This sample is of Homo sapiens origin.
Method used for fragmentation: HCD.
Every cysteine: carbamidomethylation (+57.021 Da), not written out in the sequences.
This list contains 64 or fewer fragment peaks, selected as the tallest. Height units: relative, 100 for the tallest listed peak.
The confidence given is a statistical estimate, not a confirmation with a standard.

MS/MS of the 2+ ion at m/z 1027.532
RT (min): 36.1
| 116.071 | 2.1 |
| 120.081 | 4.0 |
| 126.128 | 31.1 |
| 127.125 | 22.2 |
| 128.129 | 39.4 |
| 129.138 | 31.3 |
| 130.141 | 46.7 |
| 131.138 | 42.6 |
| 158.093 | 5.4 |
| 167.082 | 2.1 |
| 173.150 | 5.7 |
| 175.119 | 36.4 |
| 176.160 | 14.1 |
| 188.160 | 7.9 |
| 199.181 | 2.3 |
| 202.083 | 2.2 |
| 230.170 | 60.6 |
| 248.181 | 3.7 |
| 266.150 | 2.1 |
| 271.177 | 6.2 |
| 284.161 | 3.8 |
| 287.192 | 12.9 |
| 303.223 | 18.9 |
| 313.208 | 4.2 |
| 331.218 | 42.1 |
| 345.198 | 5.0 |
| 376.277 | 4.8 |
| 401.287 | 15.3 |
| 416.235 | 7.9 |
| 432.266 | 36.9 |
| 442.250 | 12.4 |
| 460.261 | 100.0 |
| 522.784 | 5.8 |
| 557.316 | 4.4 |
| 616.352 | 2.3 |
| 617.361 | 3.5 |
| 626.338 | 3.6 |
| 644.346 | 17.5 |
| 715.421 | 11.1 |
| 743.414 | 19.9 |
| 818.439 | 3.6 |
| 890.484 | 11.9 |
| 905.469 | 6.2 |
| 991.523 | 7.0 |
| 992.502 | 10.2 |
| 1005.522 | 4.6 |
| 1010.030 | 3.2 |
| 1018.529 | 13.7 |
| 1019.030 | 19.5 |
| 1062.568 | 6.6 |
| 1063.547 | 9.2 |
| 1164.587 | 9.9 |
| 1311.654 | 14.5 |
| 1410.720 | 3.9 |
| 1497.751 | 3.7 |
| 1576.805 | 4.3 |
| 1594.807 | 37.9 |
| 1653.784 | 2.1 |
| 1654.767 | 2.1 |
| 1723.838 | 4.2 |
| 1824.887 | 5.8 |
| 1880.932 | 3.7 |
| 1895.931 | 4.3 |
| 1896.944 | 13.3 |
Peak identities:
120.081 imm(F)
158.093 y1-NH3
175.119 y1
266.150 internal PSV-H2O
271.177 y2-NH3
284.161 internal PSV
401.287 y3
617.361 y5
818.439 y7
905.469 y8
992.502 y9
1063.547 y10
1164.587 y11
1311.654 y12
1410.720 y13
1497.751 y14
1576.805 y15-H2O
1594.807 y15
1723.838 y16
1824.887 y17
Best candidate: TKTEPSVFTASSSNSELIR
Confidence: 90%
Not ruled out: none close
Mods: none; Theoretical neutral mass: 2053.0328 Da; Bonds covered: 14 of 18; Organism: Homo sapiens; Observed mass: 2053.049 Da; Stretches of unproven order: T1-K2, S13-N14, S15-E16